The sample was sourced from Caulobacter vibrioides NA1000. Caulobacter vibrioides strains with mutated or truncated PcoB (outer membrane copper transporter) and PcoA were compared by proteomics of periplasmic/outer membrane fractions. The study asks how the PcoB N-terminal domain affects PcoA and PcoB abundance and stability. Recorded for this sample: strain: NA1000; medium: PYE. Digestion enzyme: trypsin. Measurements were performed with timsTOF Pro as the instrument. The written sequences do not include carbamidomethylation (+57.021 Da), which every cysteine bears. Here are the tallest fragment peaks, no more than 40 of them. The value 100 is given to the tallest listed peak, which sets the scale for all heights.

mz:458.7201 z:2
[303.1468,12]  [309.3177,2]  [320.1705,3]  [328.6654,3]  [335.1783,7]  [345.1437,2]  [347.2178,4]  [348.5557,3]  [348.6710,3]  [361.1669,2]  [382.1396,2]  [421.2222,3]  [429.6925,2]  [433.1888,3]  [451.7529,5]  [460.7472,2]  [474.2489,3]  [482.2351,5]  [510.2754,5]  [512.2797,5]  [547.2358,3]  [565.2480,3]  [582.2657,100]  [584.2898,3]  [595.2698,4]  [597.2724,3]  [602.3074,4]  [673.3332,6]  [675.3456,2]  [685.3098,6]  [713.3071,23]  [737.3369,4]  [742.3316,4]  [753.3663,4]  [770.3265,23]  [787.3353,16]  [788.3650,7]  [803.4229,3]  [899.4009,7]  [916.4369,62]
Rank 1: YRFDMGK (confident, 98%)
Modified residues: none; Elemental formula: C41H61N11O11S; Explained intensity: 68%; Bonds covered: 5 of 6; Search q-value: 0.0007; Protein: TonB-dependent receptor (CCNA_00700, A0A0H3C632); Position in protein: 593-599; Precursor neutral mass: 915.426 Da
Explained peaks:
* 303.1468 = b2-17
* 320.1705 = b2
* 335.1783 = y3
* 582.2657 = b4
* 597.2724 = y5
* 685.3098 = a5
* 713.3071 = b5
* 742.3316 = a6
* 753.3663 = y6
* 770.3265 = b6
* 916.4369 = parent